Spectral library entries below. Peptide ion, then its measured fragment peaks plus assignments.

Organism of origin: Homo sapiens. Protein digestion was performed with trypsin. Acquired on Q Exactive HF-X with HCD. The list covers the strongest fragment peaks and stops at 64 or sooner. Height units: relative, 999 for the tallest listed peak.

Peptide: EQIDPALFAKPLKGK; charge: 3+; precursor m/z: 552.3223
120.081 ... 493 imm. F | 129.066 ... 425
129.102 ... 604 y1-H2O+ | 130.086 ... 132 y1-NH3+
136.076 ... 181 | 141.102 ... 121
147.077 ... 111 | 147.113 ... 236 y1+
159.091 ... 161 | 169.097 ... 286
171.149 ... 88 | 173.128 ... 98
175.119 ... 201 | 197.128 ... 121
201.123 ... 138 | 204.134 ... 174 y2+
212.103 ... 178 | 213.087 ... 120
217.134 ... 127 | 224.140 ... 117
229.118 ... 119 | 237.134 ... 133
240.097 ... 549 b2-H2O+ | 244.165 ... 111
245.128 ... 187 | 258.108 ... 144 b2+
282.181 ... 136 internal-PAL | 284.125 ... 206 internal-DPA
294.182 ... 114 | 296.150 ... 513
308.162 ... 95 | 322.186 ... 96
324.145 ... 999 | 332.203 ... 132
350.219 ... 345 | 376.168 ... 175
379.201 ... 130 | 437.249 ... 86
457.289 ... 267 | 475.236 ... 260
528.326 ... 525 y10-NH3++ | 536.842 ... 89 y10++
542.365 ... 210 y5+ | 544.295 ... 134
568.267 ... 394 | 585.375 ... 673 y11++
642.886 ... 265 y12++ | 643.356 ... 409
665.850 ... 100 | 670.866 ... 225
671.377 ... 119 | 699.308 ... 628
699.430 ... 95 y13++ | 728.389 ... 88
740.367 ... 191 | 741.494 ... 122 y7+
757.394 ... 844 | 768.362 ... 86
770.380 ... 100 | 798.374 ... 494
839.433 ... 123 | 856.463 ... 332
888.564 ... 212 y8+ | 955.534 ... 93
Certainty: confident

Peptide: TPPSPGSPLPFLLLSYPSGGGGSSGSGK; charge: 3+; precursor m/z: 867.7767
199.107 ... 50 b2+ | 199.180 ... 36 internal-LL-CO
201.123 ... 43 internal-LS | 211.144 ... 38 internal-PL
212.102 ... 29 | 217.133 ... 46 internal-PF-CO
223.107 ... 27 | 227.174 ... 49 internal-LL
230.112 ... 28 | 233.129 ... 31
244.165 ... 30 | 245.128 ... 56 internal-PF
296.196 ... 88 | 314.499 ... 47
325.149 ... 47 | 343.158 ... 34
353.182 ... 32 | 358.211 ... 79 internal-LPF
383.192 ... 93 b4+ | 435.220 ... 38 y5+
442.228 ... 33 | 466.247 ... 143
467.714 ... 241 y12++ | 471.295 ... 35 internal-LPFL
525.780 ... 38 | 539.781 ... 143
549.245 ... 67 y13++ | 582.323 ... 34
596.223 ... 29 | 596.323 ... 301
624.296 ... 33 b7+ | 625.347 ... 68
636.299 ... 39 y8+ | 652.867 ... 91
693.316 ... 55 y9+ | 750.330 ... 125 y10+
756.389 ... 36 | 809.447 ... 28
816.425 ... 39 b9-H2O+ | 819.357 ... 30 y11-H2O+
834.432 ... 242 b9+ | 837.365 ... 130 y11+
852.741 ... 27 | 853.076 ... 46
853.435 ... 84 | 853.944 ... 99
896.483 ... 43 | 910.488 ... 27
916.407 ... 66 y12-H2O+ | 934.421 ... 999 y12+
1015.553 ... 28 | 1035.617 ... 34
1037.509 ... 33 | 1078.556 ... 214 b11+
1080.543 ... 45 | 1097.489 ... 145 y13+
1173.614 ... 40 b12-H2O+ | 1184.515 ... 187 y14+
1191.640 ... 237 b12+ | 1297.581 ... 62
1304.723 ... 92 b13+ | 1486.814 ... 48 b15-H2O+
1487.808 ... 56 b15-H2O+ isotope | 1784.232 ... 76
Certainty: confident

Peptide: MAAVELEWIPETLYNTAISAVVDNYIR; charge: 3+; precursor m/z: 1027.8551
216.097 ... 58 internal-NT | 227.102 ... 92 internal-PE
274.121 ... 240 b3+ | 278.113 ... 50 internal-YN
288.203 ... 74 y2+ | 310.139 ... 148 internal-PET-H2O
328.150 ... 186 internal-PET | 339.166 ... 59
345.195 ... 98 a4+ | 372.176 ... 48 internal-ELE
373.189 ... 109 b4+ | 403.163 ... 55
413.240 ... 73 internal-AVEL | 423.224 ... 70
429.212 ... 79 internal-LEW | 441.234 ... 117 internal-IPET
451.267 ... 59 y3+ | 452.254 ... 49
484.285 ... 54 | 502.234 ... 136 b5+
516.249 ... 58 | 542.292 ... 48
558.255 ... 52 internal-ELEW | 565.309 ... 362 y4+
576.304 ... 64 | 604.297 ... 103 internal-PETLY
613.323 ... 83 | 615.318 ... 135 b6+
645.289 ... 78 | 671.344 ... 48
680.336 ... 273 y5+ | 718.340 ... 128 internal-PETLYN
744.359 ... 236 b7+ | 779.403 ... 503 y6+
799.398 ... 86 | 801.379 ... 235
819.386 ... 123 | 831.372 ... 74
872.414 ... 109 | 878.470 ... 463 y7+
890.429 ... 72 | 902.447 ... 59 a8+
912.471 ... 78 | 914.471 ... 88
930.437 ... 353 b8+ | 944.453 ... 69
949.508 ... 435 y8+ | 985.506 ... 53
986.492 ... 74 | 1003.507 ... 87
1011.015 ... 70 y18-H2O++ | 1020.024 ... 69 y18++
1020.523 ... 104 y18++ isotope | 1036.542 ... 999 y9+
1043.523 ... 380 b9+ | 1149.625 ... 594 y10+
1220.663 ... 279 y11+ | 1222.649 ... 62
1266.149 ... 58 | 1321.711 ... 147 y12+
1418.730 ... 52 y13-NH3+ | 1435.750 ... 176 y13+
1581.790 ... 48 y14-NH3+ | 1598.811 ... 100 y14+
Certainty: confident